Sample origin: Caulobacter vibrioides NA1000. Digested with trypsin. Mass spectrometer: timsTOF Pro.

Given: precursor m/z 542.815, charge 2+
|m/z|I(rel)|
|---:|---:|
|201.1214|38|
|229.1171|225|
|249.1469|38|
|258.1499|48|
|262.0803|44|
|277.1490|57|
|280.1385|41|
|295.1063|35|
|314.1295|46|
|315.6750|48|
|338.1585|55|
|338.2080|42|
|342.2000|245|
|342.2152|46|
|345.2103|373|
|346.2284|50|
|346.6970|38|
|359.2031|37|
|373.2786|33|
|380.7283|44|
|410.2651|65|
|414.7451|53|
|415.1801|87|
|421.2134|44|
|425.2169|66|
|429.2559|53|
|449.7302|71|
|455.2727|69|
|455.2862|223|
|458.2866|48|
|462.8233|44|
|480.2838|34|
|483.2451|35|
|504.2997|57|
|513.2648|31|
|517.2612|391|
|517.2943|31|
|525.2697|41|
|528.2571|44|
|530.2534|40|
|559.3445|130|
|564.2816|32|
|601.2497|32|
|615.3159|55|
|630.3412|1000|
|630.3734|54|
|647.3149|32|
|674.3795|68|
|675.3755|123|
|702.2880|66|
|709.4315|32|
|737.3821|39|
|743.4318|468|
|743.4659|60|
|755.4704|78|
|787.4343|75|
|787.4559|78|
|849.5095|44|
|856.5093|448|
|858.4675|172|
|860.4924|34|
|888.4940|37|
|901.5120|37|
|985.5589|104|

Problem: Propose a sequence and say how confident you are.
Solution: VELLIGDPTK (0.99)

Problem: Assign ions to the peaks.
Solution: 201.12 a2 | 229.12 b2 | 315.68 y6++ | 342.20 b3 | 345.21 y3 | 455.29 b4 | 517.26 y5 | 630.34 y6 | 743.43 y7 | 856.51 y8 | 985.56 y9